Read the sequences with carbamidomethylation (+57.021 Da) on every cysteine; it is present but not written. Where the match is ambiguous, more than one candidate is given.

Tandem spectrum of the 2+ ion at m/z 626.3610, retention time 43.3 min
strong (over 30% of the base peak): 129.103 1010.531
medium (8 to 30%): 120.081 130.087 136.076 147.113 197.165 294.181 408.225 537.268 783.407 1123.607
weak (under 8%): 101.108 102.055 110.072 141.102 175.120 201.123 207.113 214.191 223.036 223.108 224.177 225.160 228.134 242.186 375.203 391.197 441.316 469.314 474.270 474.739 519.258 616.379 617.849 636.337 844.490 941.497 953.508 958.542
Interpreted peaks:
ion	m/z
y1-H2O+	129.10
y9+	1010.53
Imm-F	120.08
y1+	147.11
y10+	1123.61
y3+	408.23
y4+	537.27
y2+	294.18
y6+	783.41
y1-NH3+	130.09
y5+	636.34
b2-H2O+	224.18
b2+	242.19
prec-NH3++	617.85
b9+	958.54
a1+	101.11
internal GGLF	375.20
b8+	844.49
internal LGG	228.13
b6+	616.38
y8+	953.51
y4-H2O+	519.26
b5+	469.31
b2-NH3+	225.16
y3-NH3+	391.20
a2+	214.19
a5+	441.32
Imm-E	102.06
Possible sequences: {"KLGGLFVENFK": "firm"}
Mods: none
Elemental formula: C60H94N14O15
Precursor error: +4.1 ppm
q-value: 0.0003

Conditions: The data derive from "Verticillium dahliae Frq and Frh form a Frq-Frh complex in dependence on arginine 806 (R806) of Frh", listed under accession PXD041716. organism=Verticillium dahliae JR2. For digestion, trypsin was used. The mass spectrometer used was Q Exactive HF, with HCD as the fragmentation method.